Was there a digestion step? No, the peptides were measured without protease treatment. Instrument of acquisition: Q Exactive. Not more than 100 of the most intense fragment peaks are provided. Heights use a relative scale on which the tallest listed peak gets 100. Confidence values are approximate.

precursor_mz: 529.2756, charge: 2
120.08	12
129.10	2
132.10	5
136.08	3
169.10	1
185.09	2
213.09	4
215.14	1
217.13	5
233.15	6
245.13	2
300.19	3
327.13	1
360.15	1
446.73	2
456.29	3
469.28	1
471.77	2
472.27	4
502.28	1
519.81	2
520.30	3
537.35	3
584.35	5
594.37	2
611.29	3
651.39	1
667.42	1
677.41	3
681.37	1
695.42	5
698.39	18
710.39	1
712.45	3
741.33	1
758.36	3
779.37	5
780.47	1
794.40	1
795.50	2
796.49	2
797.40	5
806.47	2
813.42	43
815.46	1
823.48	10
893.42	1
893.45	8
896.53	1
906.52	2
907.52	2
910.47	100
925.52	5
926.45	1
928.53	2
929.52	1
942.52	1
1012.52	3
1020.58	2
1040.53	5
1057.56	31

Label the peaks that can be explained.
y(1) +L: 132.10
y(3) +PA: 300.19
y(4) +R: 456.29
y(5) +Q: 584.35
y(6) +N: 698.39
y(7) +D: 813.42
y(8) +P: 910.47
b(2) +FP: 245.13
b(3) +D: 360.15
b(6) +NQR: 758.36
b(8) +PA: 926.45
y(6)-NH3: 681.37
y(8)-NH3: 893.45
y(8)-H2O 2+: 446.73
b(6)-NH3: 741.33
a(2): 217.13
internal-PA: 169.10
internal-PD-CO: 185.09
internal-PD: 213.09
internal-PDN: 327.13
internal-PDNQR: 611.29

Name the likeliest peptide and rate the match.
- FPDNQRPAL - secure, 99%

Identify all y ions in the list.
y1, y3, y4, y5, y6, y7 and y8.

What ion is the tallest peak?
Assignment for m/z 910.47: y(8), i.e. the last 8 residues (PDNQRPAL), charge 1+.

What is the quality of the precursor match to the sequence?
Since the calculated m/z is 529.2749, the error works out to +1.3 ppm.